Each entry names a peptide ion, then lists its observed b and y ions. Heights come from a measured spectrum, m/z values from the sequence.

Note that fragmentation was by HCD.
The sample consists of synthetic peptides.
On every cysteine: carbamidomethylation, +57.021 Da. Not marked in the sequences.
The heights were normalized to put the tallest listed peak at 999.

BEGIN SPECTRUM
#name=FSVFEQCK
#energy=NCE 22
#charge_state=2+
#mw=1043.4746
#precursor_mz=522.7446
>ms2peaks
[147.11,40] y1
[235.11,559] b2
[307.14,70] y2
[334.18,100] b3
[356.16,20] y5^2+
[405.69,300] y6^2+
[435.20,100] y3
[449.21,40] y7^2+
[481.24,40] b4
[564.24,320] y4
[610.29,20] b5
[711.31,999] y5
[738.35,10] b6
[810.38,669] y6
[897.41,300] y7
END SPECTRUM

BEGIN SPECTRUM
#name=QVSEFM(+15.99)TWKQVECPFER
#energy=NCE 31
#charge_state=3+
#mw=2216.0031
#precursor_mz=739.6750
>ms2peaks
[175.12,430] y1
[226.12,60] y3^2+
[228.13,240] b2
[274.64,80] y4^2+
[304.16,80] y2
[354.66,30] y5^2+
[419.18,20] y6^2+
[444.21,20] b4
[451.23,80] y3
[548.28,749] y4
[596.79,250] y9^2+
[689.83,100] y10^2+
[708.31,849] y5
[755.36,20] b12^2+
[813.87,160] y12^2+
[837.36,999] y6
[839.36,80] b7
[887.41,270] y13^2+
[936.42,729] y7
[951.93,50] y14^2+
[995.45,430] y15^2+
[1044.98,40] y16^2+
[1064.48,849] y8
[1153.53,20] b9
[1192.58,420] y9
[1378.66,130] y10
[1380.66,30] b11
[1479.70,110] y11
END SPECTRUM

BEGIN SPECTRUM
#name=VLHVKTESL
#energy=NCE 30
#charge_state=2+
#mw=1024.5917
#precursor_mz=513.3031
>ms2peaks
[110.07,70] imm H
[132.10,40] y1
[213.16,60] b2
[219.13,90] y2
[350.22,180] b3
[404.24,20] b7^2+
[407.23,999] y7^2+
[447.76,50] b8^2+
[449.29,40] b4
[463.77,200] y8^2+
[577.32,110] y5
[676.39,160] y6
[807.47,30] b7
[813.45,170] y7
[894.50,10] b8
[926.53,10] y8
END SPECTRUM

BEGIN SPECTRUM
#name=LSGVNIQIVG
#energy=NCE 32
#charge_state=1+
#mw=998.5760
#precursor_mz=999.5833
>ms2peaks
[175.11,60] y2
[201.12,80] b2
[258.14,100] b3
[357.21,230] b4
[416.25,70] y4
[471.26,999] b5
[584.34,729] b6
[712.40,699] b7
[825.48,270] b8
[924.55,60] b9
END SPECTRUM

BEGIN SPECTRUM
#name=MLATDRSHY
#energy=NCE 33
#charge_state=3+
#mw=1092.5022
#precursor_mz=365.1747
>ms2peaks
[182.08,619] y1
[245.13,60] b2
[281.64,70] y4^2+
[319.14,260] y2
[389.68,230] y6^2+
[406.17,120] y3
[425.20,440] y7^2+
[481.74,120] y8^2+
[562.27,280] y4
[677.30,430] y5
[778.35,999] y6
[849.38,799] y7
END SPECTRUM

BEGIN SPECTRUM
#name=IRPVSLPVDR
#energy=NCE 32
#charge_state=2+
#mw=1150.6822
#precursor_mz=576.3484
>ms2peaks
[175.12,539] y1
[270.19,410] b2
[290.15,10] y2
[382.24,20] b7^2+
[441.76,130] y8^2+
[466.31,10] b4
[486.27,80] y4
[519.81,70] y9^2+
[553.35,40] b5
[599.35,30] y5
[666.43,170] b6
[686.38,130] y6
[785.45,30] y7
[862.55,50] b8
[882.50,999] y8
[977.58,390] b9
END SPECTRUM